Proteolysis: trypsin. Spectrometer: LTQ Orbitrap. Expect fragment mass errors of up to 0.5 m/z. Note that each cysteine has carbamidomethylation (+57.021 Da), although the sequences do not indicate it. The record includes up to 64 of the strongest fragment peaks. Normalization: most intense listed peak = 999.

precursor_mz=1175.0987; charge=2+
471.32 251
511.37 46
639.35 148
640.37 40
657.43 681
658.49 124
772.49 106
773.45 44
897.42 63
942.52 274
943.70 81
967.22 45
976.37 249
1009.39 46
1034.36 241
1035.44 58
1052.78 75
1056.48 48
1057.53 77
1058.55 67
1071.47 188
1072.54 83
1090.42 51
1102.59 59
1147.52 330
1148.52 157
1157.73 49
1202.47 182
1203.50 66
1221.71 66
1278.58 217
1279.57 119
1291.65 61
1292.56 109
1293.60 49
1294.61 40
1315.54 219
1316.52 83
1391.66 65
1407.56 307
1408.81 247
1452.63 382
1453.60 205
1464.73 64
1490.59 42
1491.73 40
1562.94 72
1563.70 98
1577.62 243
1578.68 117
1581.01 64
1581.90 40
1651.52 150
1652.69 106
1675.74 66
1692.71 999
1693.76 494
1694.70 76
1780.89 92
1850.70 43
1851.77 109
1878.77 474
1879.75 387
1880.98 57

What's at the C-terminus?
Lysine, i.e. K.

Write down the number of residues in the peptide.
22 amino acid residues.

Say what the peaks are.
b16+ = 1692.71; y6+ = 657.43; b16+ 13C = 1693.76; b17+ = 1878.77; b17+ 13C = 1879.75; y13+ = 1452.63; b11+ = 1147.52; b13+ = 1407.56; y9+ = 942.52; y5+ = 471.32; y18++ = 976.37; b15+ = 1577.62; b10+ = 1034.36; y12+ = 1315.54; b12+ = 1278.58; y13+ 13C = 1453.60; y10+ = 1071.47; y11+ = 1202.47; b11+ 13C = 1148.52; y15+ = 1651.52; y6-H2O+ = 639.35; y6+ 13C = 658.49; b12+ 13C = 1279.57; b15+ 13C = 1578.68; y17+ = 1851.77; y7+ = 772.49; y15+ 13C = 1652.69; y14-NH3+ = 1563.70; y16+ = 1780.89; y12+ 13C = 1316.52; y10+ 13C = 1072.54; y9+ 13C = 943.70; y11+ 13C = 1203.50; b16-NH3+ = 1675.74; b14+ = 1464.73; b9+ = 897.42; b10+ 13C = 1035.44; y20++ = 1090.42; y7+ 13C = 773.45; y6-H2O+ 13C = 640.37

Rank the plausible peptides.
1) VALDVAEAQHLMEGLDWPGAVK (confidence 99%)

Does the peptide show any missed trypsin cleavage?
The peptide contains none.